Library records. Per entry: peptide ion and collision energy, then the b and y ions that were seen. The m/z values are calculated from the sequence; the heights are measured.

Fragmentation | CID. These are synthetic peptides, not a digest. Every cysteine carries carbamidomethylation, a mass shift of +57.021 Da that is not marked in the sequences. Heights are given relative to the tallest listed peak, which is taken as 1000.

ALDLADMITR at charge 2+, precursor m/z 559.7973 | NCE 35
175.119 ... 54 (y1)
185.128 ... 162 (b2)
276.167 ... 313 (y2)
300.155 ... 482 (b3)
318.163 ... 3 (y5++)
389.251 ... 231 (y3)
410.223 ... 21 (y7++)
413.239 ... 302 (b4)
467.737 ... 111 (y8++)
484.277 ... 476 (b5)
520.291 ... 207 (y4)
524.279 ... 61 (y9++)
599.304 ... 141 (b6)
635.318 ... 883 (y5)
706.355 ... 1000 (y6)
730.344 ... 171 (b7)
819.439 ... 287 (y7)
843.428 ... 264 (b8)
934.466 ... 855 (y8)
944.476 ... 122 (b9)

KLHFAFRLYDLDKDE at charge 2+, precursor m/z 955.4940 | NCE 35
379.245 ... 194 (b3)
391.182 ... 829 (y3)
449.195 ... 17 (y7++)
506.209 ... 427 (y4)
507.306 ... 285 (b8++)
526.314 ... 237 (b4)
588.837 ... 87 (b9++)
597.351 ... 214 (b5)
619.293 ... 1000 (y5)
646.351 ... 159 (b10++)
657.322 ... 83 (y10++)
734.320 ... 479 (y6)
744.419 ... 260 (b6)
760.406 ... 874 (b12++)
766.375 ... 171 (y12++)
824.454 ... 259 (b13++)
834.904 ... 413 (y13++)
897.384 ... 396 (y7)
900.520 ... 417 (b7)
1010.468 ... 174 (y8)
1013.604 ... 199 (b8)
1166.569 ... 217 (y9)
1176.668 ... 373 (b9)
1291.695 ... 699 (b10)
1313.637 ... 106 (y10)
1384.674 ... 172 (y11)
1404.779 ... 128 (b11)
1519.806 ... 180 (b12)
1531.743 ... 65 (y12)
1781.886 ... 8 (y14)

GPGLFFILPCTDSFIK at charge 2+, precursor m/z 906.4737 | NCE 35
325.187 ... 13 (b4)
407.265 ... 11 (y3)
472.255 ... 69 (b5)
494.297 ... 44 (y4)
597.315 ... 4 (y10++)
609.324 ... 19 (y5)
619.324 ... 145 (b6)
710.372 ... 47 (y6)
732.408 ... 320 (b7)
744.384 ... 14 (y12++)
800.926 ... 35 (y13++)
829.437 ... 34 (y14++)
845.492 ... 628 (b8)
870.403 ... 34 (y7)
877.963 ... 11 (y15++)
942.545 ... 14 (b9)
967.455 ... 1000 (y8)
1080.539 ... 550 (y9)
1102.575 ... 21 (b10)
1193.623 ... 225 (y10)
1203.623 ... 20 (b11)
1318.650 ... 28 (b12)
1340.692 ... 262 (y11)
1405.682 ... 4 (b13)
1487.760 ... 147 (y12)
1552.750 ... 39 (b14)
1665.834 ... 34 (b15)

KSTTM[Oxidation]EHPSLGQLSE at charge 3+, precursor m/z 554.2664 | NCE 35
216.134 ... 2 (b2)
235.092 ... 100 (y2)
283.136 ... 4 (b5++)
317.182 ... 1 (b3)
348.177 ... 22 (y3)
416.187 ... 9 (b7++)
418.230 ... 2 (b4)
464.713 ... 4 (b8++)
476.235 ... 58 (y4)
484.246 ... 9 (y9++)
508.229 ... 17 (b9++)
533.257 ... 28 (y5)
564.771 ... 16 (b10++)
565.265 ... 13 (b5)
593.282 ... 9 (b11++)
622.285 ... 4 (y11++)
646.341 ... 9 (y6)
657.311 ... 130 (b12++)
672.809 ... 1 (y12++)
694.308 ... 49 (b6)
713.853 ... 843 (b13++)
723.332 ... 2 (y13++)
733.373 ... 2 (y7)
757.369 ... 1000 (b14++)
766.849 ... 68 (y14++)
830.425 ... 13 (y8)
831.367 ... 21 (b7)
928.419 ... 1 (b8)
967.484 ... 1 (y9)
1015.451 ... 1 (b9)
1096.527 ... 1 (y10)
1128.535 ... 1 (b10)
1185.557 ... 1 (b11)

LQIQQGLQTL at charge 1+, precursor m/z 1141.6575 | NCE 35
355.234 ... 12 (b3)
361.208 ... 9 (y3)
474.292 ... 1 (y4)
483.293 ... 68 (b4)
531.314 ... 6 (y5)
611.351 ... 254 (b5)
659.372 ... 310 (y6)
668.373 ... 236 (b6)
781.457 ... 618 (b7)
787.431 ... 287 (y7)
900.515 ... 288 (y8)
909.515 ... 847 (b8)
1010.563 ... 1000 (b9)
1028.573 ... 77 (y9)

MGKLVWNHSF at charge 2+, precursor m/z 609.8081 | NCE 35
189.069 ... 7 (b2)
253.118 ... 117 (y2)
265.162 ... 4 (b5++)
317.164 ... 192 (b3)
358.202 ... 24 (b6++)
390.177 ... 141 (y3)
395.188 ... 17 (y6++)
415.223 ... 17 (b7++)
430.248 ... 647 (b4)
483.753 ... 351 (b8++)
504.220 ... 646 (y4)
515.777 ... 551 (y8++)
527.269 ... 954 (b9++)
529.317 ... 893 (b5)
544.288 ... 441 (y9++)
690.299 ... 1000 (y5)
715.396 ... 286 (b6)
789.368 ... 641 (y6)
829.439 ... 127 (b7)
902.452 ... 485 (y7)
966.498 ... 191 (b8)
1030.547 ... 23 (y8)
1053.530 ... 11 (b9)
1087.568 ... 76 (y9)

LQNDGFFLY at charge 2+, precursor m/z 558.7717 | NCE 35
182.081 ... 179 (y1)
242.150 ... 8 (b2)
295.165 ... 123 (y2)
356.193 ... 8 (b3)
442.234 ... 708 (y3)
471.220 ... 39 (b4)
528.241 ... 46 (b5)
589.302 ... 28 (y4)
646.324 ... 24 (y5)
675.310 ... 1000 (b6)
761.350 ... 16 (y6)
822.378 ... 175 (b7)
875.393 ... 7 (y7)
935.462 ... 404 (b8)
1003.452 ... 1 (y8)